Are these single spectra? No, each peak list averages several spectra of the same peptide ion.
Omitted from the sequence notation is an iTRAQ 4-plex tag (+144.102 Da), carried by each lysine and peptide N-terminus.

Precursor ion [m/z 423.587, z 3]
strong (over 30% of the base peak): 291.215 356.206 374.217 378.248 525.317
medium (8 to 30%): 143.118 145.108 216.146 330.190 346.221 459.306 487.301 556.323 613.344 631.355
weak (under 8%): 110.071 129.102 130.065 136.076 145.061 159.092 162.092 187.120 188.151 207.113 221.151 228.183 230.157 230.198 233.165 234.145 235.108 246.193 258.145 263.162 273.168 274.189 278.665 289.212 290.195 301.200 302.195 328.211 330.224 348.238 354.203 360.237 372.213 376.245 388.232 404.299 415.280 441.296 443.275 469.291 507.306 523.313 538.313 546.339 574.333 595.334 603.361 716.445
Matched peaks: y1 = 291.215; y2 = 378.248; y3 = 525.317; y3^2+ = 263.162; b1 = 216.146; b2 = 273.168; b3 = 374.217; b4 = 487.301; b5 = 574.333; b6 = 631.355; y1-17 = 274.189; y2-18 = 360.237; y3-18 = 507.306; b3-18 = 356.206; b4-18 = 469.291; b5-18 = 556.323; b6-18 = 613.344; a1 = 188.151; a3 = 346.221; a4 = 459.306; a5 = 546.339; a6 = 603.361; internal SG = 145.061; internal FS-28 = 207.113; internal FS = 235.108; internal ISG = 258.145; intact tag = 145.108
Top hit: AGTISGIFSK
Probability correct: 99%
Modifications: only the fixed ones | Molecular formula: C52[13C]6H97N13[15N]2O16 | Monoisotopic mass: 1267.7380 Da | Share of listed intensity explained: 80% | Organism: Plasmodium falciparum | Order taken from the database: none

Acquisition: Species sampled: Plasmodium falciparum. Fragmentation by HCD.